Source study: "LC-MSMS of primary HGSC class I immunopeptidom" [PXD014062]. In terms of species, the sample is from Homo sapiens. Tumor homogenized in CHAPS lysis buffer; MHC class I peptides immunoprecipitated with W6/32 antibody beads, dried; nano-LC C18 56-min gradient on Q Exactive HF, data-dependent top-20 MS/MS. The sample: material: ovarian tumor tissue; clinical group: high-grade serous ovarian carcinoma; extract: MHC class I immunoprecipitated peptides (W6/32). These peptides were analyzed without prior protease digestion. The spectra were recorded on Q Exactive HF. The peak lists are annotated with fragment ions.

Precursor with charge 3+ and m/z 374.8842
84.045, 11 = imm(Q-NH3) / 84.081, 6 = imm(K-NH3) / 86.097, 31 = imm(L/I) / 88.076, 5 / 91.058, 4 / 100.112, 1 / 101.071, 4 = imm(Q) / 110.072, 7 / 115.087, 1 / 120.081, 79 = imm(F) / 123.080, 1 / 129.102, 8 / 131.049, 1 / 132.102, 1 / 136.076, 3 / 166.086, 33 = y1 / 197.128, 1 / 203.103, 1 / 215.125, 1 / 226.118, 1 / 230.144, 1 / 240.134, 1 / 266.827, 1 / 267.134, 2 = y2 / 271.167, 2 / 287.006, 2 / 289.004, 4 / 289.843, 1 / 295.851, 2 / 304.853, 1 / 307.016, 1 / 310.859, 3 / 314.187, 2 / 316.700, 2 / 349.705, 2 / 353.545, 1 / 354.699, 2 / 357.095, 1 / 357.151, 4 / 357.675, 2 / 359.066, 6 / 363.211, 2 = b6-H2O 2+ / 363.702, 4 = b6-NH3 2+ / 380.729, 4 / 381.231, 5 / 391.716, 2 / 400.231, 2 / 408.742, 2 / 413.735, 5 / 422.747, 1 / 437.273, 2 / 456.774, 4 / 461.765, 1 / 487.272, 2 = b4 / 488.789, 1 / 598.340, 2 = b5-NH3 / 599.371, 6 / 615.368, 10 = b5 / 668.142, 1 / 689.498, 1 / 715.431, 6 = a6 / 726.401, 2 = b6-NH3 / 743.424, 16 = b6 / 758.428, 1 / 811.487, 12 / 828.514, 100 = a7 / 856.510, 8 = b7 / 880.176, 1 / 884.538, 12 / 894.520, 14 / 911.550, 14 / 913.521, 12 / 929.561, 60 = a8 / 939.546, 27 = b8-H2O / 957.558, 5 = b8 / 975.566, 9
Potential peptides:
1. SSRRKQLTF, probability 99%
PTMs: none; Molecular formula: C48H83N17O14; Explained intensity: 68%; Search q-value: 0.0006; Protein: THAP domain-containing protein 3 (THAP3, Q8WTV1); Protein positions: 15-23; Species: Homo sapiens; Neutral mass: 1121.631 Da